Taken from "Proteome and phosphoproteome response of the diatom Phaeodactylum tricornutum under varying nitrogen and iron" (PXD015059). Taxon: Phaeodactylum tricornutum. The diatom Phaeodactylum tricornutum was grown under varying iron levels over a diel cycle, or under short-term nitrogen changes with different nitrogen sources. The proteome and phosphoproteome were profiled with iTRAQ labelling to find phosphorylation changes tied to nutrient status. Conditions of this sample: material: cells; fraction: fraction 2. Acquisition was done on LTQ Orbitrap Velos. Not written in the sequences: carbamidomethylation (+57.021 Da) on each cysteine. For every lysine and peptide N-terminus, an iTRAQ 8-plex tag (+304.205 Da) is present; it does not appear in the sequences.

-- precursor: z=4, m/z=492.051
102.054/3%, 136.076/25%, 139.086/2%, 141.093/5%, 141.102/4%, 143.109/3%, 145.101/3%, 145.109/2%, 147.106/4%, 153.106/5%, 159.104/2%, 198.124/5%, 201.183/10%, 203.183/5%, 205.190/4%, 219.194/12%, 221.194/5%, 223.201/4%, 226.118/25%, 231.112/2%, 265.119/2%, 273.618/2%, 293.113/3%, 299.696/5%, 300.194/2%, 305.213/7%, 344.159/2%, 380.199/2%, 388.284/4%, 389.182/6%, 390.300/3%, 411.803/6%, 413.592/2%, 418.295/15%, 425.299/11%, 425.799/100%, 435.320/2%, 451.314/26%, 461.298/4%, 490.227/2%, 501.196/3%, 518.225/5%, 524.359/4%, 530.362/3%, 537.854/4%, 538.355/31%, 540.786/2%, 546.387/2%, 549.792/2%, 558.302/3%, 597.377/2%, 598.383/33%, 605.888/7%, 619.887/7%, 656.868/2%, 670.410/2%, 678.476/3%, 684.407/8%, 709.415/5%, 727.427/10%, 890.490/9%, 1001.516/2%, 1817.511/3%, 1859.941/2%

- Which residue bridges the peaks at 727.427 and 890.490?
  That is a gap of 163.063, so it matches tyrosine (Y) (residue mass 163.063).

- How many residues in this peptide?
  Its length is 8 residues.

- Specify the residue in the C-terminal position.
  Lysine, symbol K.

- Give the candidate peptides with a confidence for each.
  IKPQYEFK
Confidence: 0.99
Lower-ranked matches: none close

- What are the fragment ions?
  y1 (451.314), y2 (598.383), y2++ (299.696), y3 (727.427), y4 (890.490), y6++ (558.302), b1 (418.295), b2++ (425.799), b4++ (538.355), b5++ (619.887), b6++ (684.407), y3-H2O (709.415), y5-NH3 (1001.516), y6-NH3++ (549.792), a1 (390.300), int(PQ-CO) (198.124), int(PQ) (226.118), int(YE-CO) (265.119), int(YE) (293.113), int(PQY) (389.182), int(PQYE) (518.225), int(KP) (530.362), immonium E (102.054), immonium Y (136.076), intact tag (305.213), y2++ iso1 (300.194)

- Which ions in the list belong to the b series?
  b1, b2, b4, b5 and b6.

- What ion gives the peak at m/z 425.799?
  At m/z 425.799: b2++, corresponding to the first 2 residues (IK), charge 2+.

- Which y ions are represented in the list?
  y1, y2, y3, y4 and y6.